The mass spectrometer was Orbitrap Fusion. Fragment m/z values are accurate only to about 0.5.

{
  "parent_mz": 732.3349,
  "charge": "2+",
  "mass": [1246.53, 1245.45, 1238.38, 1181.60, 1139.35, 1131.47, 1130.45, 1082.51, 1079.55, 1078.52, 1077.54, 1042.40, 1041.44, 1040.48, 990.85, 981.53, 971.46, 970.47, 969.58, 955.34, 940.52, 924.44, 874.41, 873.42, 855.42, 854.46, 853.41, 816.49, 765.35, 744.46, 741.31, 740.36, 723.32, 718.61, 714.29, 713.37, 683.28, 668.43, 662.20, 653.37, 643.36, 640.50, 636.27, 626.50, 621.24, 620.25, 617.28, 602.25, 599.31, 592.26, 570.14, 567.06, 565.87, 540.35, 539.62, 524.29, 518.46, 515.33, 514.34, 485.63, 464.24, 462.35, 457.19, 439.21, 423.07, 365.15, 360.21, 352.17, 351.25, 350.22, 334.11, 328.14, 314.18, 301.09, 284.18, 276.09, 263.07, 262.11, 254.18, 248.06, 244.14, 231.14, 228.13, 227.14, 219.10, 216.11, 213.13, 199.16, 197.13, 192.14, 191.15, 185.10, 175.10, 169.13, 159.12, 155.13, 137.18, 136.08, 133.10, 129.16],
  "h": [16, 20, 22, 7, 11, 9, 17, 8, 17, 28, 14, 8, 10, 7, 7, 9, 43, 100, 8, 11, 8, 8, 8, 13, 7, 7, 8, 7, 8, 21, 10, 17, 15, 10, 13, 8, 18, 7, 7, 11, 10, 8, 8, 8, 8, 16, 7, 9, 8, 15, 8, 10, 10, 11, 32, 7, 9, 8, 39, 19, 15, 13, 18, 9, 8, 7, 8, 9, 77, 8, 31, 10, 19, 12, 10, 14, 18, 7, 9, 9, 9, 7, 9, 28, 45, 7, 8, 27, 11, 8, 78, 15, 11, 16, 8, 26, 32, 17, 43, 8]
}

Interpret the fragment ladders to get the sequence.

A neutral mass of 1462.655 Da follows from the precursor at m/z 732.3349 with charge 2+.

y series read C-terminus first; origin at water plus a proton (19.018):
y ion 155.13: +136.11 = an unassigned stretch
y ion 254.18: +99.05 = V
y ion 351.25: +97.07 = P
y ion 514.34: +163.09 = Y
y ion 643.36: +129.02 = E
y ion 744.46: +101.10 = T
y ion 873.42: +128.96 = E
y ion 970.47: +97.05 = P
y ion 1130.45: +159.98 = C(+57.02)
y ion 1245.45: +115.00 = D
MH+ minus the last y ion: 218.21 = possibly A + F, or A + M(+15.99), or M + S

The b series goes from the N-terminus, and its starting value is a proton (1.007):
b2 219.10: +218.09 = possibly A + F, or A + M(+15.99), or M + S
b3 334.11: +115.01 = D

Together the steps give [218.09 Da]DC(+57.02)PETEYPV[136.11 Da], with each open stretch written as its mass.

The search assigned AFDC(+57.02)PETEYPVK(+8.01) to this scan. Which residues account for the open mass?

218.09 = AF (calculated 218.106)
136.11 = K(+8.01) (calculated 136.109)
Calculated mass 1462.653 Da; observed 1462.655 Da.

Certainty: near certain
Ions assigned: 970.47 -> y8; 191.15 -> a2; 351.25 -> y3; 219.10 -> b2; 971.46 -> y8 isotope; 514.34 -> y4; 137.18 -> y1-H2O; 334.11 -> b3; 155.13 -> y1; 744.46 -> y6; 1245.45 -> y10; 136.08 -> immonium Y; 1130.45 -> y9; 1246.53 -> y10 isotope; 723.32 -> p-H2O²⁺; 873.42 -> y7; 643.36 -> y5; 565.87 -> y9²⁺; 1131.47 -> y9 isotope; 254.18 -> y2; 352.17 -> y3 isotope; 515.33 -> y4 isotope; 874.41 -> y7 isotope; 855.42 -> y7-H2O